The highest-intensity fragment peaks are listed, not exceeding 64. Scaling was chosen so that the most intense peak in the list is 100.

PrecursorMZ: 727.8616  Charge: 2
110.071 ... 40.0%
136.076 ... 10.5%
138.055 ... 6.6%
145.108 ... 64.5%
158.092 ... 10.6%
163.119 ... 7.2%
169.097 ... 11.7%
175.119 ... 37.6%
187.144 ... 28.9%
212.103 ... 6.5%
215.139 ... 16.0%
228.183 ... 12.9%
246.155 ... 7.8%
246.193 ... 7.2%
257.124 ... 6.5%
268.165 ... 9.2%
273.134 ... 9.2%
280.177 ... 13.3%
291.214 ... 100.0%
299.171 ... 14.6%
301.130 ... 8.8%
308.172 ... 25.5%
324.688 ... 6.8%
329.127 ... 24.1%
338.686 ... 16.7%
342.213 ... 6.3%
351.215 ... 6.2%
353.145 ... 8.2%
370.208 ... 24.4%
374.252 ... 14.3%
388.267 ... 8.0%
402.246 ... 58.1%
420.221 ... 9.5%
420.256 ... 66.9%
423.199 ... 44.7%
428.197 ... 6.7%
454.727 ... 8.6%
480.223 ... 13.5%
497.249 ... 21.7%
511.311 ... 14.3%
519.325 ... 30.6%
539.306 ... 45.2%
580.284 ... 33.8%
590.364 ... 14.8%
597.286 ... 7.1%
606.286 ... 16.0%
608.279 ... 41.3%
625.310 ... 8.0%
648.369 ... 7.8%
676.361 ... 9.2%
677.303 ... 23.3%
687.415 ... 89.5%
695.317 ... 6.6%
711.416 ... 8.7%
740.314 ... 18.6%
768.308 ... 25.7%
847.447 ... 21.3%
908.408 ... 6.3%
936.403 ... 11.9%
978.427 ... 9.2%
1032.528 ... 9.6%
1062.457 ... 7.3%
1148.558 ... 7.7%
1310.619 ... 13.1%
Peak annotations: y1 +K(+144.10) (291.21), y2 +E (420.26), y3 +V (519.33), y4 +A (590.36), y5 +P (687.42), y6 +C(+57.02) (847.45), y8 +GQ (1032.53), b1 +(+144.10)-Y (308.17), b2 +D (423.20), b3 +G (480.22), b4 +Q (608.28), b5 +C(+57.02) (768.31), b7 +PA (936.40), y2-18 (402.25), a1 (280.18), a4 (580.28), a5 (740.31), a7 (908.41), internal-PA (169.10), internal-PAV (268.17), internal-C(+57.02)PA (329.13), internal-C(+57.02)PAV (428.20), Imm-Y (136.08), cleaved tag (145.11)
Interpretation: (+144.10)-YDGQC(+57.02)PAVEK(+144.10)
Probability: 99%
Formula: C57[13C]6H99N15[15N]2O20S
Calculated mass: 1453.7115 Da
Bond coverage: 9 of 9
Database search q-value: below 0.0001
Organism: Mus musculus

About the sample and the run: This sample is of Mus musculus origin. The sample: material: sperm; itraq mix: Cmtm4 knockout and wild type. Digested with trypsin. Instrument = Q Exactive.